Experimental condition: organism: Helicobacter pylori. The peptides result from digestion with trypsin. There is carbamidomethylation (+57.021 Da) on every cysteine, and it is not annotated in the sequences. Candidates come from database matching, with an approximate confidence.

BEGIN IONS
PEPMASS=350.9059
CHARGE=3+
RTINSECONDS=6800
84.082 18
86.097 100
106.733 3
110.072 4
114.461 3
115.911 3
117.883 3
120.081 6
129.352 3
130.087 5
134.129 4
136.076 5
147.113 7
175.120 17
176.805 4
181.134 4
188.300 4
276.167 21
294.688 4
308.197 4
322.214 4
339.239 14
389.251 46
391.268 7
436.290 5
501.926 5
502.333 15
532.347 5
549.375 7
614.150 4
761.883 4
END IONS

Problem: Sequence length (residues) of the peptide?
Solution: It contains 9 residues.

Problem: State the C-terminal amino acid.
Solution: Arginine (R).

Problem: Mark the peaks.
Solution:
  84.08 imm K-17
  86.10 imm L/I
  175.12 y_1
  276.17 y_2
  308.20 int(LPP)
  322.21 b_3-17
  339.24 b_3
  389.25 y_3
  436.29 b_4
  502.33 y_4
  532.35 b_5-17
  549.38 b_5

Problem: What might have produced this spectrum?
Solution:
1. KLPPLILTR (99%)

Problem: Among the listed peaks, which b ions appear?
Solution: b3, b4 and b5.